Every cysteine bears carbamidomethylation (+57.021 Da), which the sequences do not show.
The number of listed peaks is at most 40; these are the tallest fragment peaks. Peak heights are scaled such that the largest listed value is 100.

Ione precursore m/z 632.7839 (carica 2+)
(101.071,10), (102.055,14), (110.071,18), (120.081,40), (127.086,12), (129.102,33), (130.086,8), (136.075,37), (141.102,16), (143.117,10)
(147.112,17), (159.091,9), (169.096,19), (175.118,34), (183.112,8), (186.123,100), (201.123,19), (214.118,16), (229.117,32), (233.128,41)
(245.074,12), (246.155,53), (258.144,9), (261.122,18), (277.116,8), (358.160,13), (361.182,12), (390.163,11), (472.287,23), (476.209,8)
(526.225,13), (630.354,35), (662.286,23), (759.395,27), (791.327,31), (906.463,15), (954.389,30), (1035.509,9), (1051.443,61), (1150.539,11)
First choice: NVPYEWDDAR (firm)
Mods: none | Molecular formula: C56H77N15O19 | Mass error: +1.0 ppm | Bond coverage: 8 of 9 | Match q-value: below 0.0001 | Measured neutral mass: 1263.553 Da | Stretches of unproven order: N1-V2
Fragment assignments: 102.055 (immonium E) | 136.075 (immonium Y) | 159.091 (immonium W) | 175.118 (y1) | 186.123 (a2) | 214.118 (b2) | 233.128 (internal PY-28) | 246.155 (y2) | 261.122 (internal PY) | 361.182 (y3) | 390.163 (internal PYE) | 476.209 (y4) | 526.225 (y8(2+)) | 662.286 (y5) | 791.327 (y6) | 954.389 (y7) | 1051.443 (y8)

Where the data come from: The sample was prepared from Phaeodactylum tricornutum. Conditions of this sample: material: cells. Digest: trypsin. The measurements were made on Q Exactive Plus.